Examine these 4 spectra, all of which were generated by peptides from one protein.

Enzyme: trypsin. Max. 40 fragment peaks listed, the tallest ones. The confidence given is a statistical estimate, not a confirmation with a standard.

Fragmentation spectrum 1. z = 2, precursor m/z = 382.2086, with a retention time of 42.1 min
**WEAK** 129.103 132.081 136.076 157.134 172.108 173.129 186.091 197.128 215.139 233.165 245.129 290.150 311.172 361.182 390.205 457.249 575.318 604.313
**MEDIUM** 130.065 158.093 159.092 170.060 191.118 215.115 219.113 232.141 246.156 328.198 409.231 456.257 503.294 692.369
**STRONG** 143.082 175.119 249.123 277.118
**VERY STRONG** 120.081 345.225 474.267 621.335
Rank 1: AAFELGR
Assignment confidence: 99%
Other contenders: n/a
Peak labels: y(1) = 175.119; y(2) = 232.141; y(3) = 345.225; y(4) = 474.267; y(5) = 621.335; y(5)++ = 311.172; y(6) = 692.369; b(2) = 143.082; b(3) = 290.150; y(1)-NH3 = 158.093; y(2)-NH3 = 215.115; y(3)-NH3 = 328.198; y(4)-H2O = 456.257; y(5)-NH3 = 604.313; internal AF-CO = 191.118; internal AF = 219.113; internal FE-CO = 249.123; internal FE = 277.118; internal FEL = 390.205; imm. F = 120.081

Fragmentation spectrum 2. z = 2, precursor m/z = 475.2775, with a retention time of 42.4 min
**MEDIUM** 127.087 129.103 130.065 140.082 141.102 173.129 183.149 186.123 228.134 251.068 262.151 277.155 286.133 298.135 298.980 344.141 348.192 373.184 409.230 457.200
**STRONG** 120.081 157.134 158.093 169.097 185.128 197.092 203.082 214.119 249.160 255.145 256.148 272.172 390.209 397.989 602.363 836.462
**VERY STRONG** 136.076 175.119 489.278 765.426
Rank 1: LAYIVQSR
Assignment confidence: 99%
Other contenders: n/a
Peak labels: y(1) = 175.119; y(2) = 262.151; y(3) = 390.209; y(4) = 489.278; y(5) = 602.363; y(6) = 765.426; y(7) = 836.462; b(2) = 185.128; b(3) = 348.192; y(1)-NH3 = 158.093; y(3)-NH3 = 373.184; a(2) = 157.134; internal VQ = 228.134; internal YI-CO = 249.160; internal YI = 277.155; imm. Y = 136.076

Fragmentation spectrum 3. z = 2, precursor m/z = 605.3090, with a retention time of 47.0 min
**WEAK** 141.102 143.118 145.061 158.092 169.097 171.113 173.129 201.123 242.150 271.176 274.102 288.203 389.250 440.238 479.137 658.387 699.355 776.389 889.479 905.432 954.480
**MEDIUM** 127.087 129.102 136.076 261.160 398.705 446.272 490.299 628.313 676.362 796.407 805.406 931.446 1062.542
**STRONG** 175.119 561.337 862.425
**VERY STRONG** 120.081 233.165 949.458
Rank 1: FISGEDATTLR
Assignment confidence: 99%
Other contenders: n/a
Peak labels: y(1) = 175.119; y(2) = 288.203; y(3) = 389.250; y(4) = 490.299; y(5) = 561.337; y(6) = 676.362; y(7) = 805.406; y(8) = 862.425; y(9) = 949.458; y(10) = 1062.542; b(2) = 261.160; y(1)-NH3 = 158.092; y(2)-NH3 = 271.176; y(9)-H2O = 931.446; a(2) = 233.165; internal SG = 145.061; internal IS-CO = 173.129; internal IS = 201.123; internal SGE = 274.102; imm. F = 120.081

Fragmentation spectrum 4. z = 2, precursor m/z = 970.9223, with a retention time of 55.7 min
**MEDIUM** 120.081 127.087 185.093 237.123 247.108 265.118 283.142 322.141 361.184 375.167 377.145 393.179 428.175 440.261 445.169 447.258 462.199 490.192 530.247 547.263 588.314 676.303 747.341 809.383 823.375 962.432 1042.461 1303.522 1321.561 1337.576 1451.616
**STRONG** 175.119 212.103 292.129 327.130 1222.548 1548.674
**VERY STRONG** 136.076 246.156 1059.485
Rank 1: AGYTPNDYPSQAEWDAR
Assignment confidence: 99%
Other contenders: n/a
Peak labels: y(1) = 175.119; y(2) = 246.156; y(3) = 361.184; y(4) = 547.263; y(5) = 676.303; y(6) = 747.341; y(8) = 962.432; y(9) = 1059.485; y(9)++ = 530.247; y(10) = 1222.548; y(11) = 1337.576; y(12) = 1451.616; y(13) = 1548.674; b(3) = 292.129; b(4) = 393.179; y(9)-NH3 = 1042.461; b(4)-H2O = 375.167; internal PS = 185.093; internal PN = 212.103; internal YT-CO = 237.123; internal YT-H2O = 247.108; internal YT = 265.118; internal GYT = 322.141; internal PND = 327.130; internal TPND = 428.175; internal PNDY = 490.192; imm. Y = 136.076

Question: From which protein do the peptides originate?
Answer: Glutathione synthetase (PTSG_00178, F2TVR1, Salpingoeca rosetta).

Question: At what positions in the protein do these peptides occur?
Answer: AAFELGR (77-83), AGYTPNDYPSQAEWDAR (351-367), FISGEDATTLR (404-414), LAYIVQSR (499-506).

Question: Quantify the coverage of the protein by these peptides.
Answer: 43 of its 594 residues (7%).